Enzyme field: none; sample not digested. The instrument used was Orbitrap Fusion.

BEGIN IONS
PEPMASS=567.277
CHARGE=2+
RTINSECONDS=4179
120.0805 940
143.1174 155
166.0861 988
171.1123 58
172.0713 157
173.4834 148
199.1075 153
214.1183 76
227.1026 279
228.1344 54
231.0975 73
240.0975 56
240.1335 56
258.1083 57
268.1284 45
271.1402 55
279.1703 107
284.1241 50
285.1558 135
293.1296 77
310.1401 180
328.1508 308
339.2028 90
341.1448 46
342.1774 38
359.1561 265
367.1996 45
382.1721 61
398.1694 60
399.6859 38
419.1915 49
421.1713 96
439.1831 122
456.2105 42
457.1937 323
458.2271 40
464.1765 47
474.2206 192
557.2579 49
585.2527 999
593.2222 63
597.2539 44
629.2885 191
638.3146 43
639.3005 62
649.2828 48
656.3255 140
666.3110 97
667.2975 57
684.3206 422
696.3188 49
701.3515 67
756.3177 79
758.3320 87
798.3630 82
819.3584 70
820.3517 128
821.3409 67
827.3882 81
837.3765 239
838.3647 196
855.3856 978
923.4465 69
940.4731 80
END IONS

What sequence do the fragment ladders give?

Neutral mass 1132.539 Da (precursor m/z 567.277, 2+).

Stepping through the b ions from the N-terminus, beginning from a proton (1.007):
b2 227.1026: +226.0953 = tentatively E + P, order unknown
b3 328.1508: +101.0482 = T
b4 457.1937: +129.0429 = E
b5 585.2527: +128.0590 = Q
b6 684.3206: +99.0679 = V
b7 798.3630: +114.0424 = N
b8 855.3856: +57.0226 = G
End of the b ladder to MH+ - H2O: 260.15 = tentatively F + L/I, order unknown

Combined: <226.0953>TEQVNG<260.15>. These steps give only the mass of each gap.

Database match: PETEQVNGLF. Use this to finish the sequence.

Gap 226.0953 -> PE (226.095)
Gap 260.15 -> LF (260.152)
Calculated mass 1132.540 Da; observed 1132.539 Da.

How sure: secure
Fragment ions: 166.0861: y_1, 279.1703: y_2, 227.1026: b_2, 328.1508: b_3, 457.1937: b_4, 585.2527: b_5, 684.3206: b_6, 798.3630: b_7, 855.3856: b_8, 310.1401: b_3-H2O, 439.1831: b_4-H2O, 666.3110: b_6-H2O, 667.2975: b_6-NH3, 837.3765: b_8-H2O, 838.3647: b_8-NH3, 199.1075: a_2, 557.2579: a_5, 656.3255: a_6, 827.3882: a_8, 143.1174: int. GL-CO, 171.1123: int. GL, 172.0713: int. NG, 214.1183: int. VN, 228.1344: int. QV, 231.0975: int. ET, 240.0975: int. EQ-H2O, 258.1083: int. EQ, 271.1402: int. VNG, 285.1558: int. NGL, 341.1448: int. TEQ-H2O, 342.1774: int. QVN, 359.1561: int. TEQ, 458.2271: int. TEQV, 120.0805: imm(F)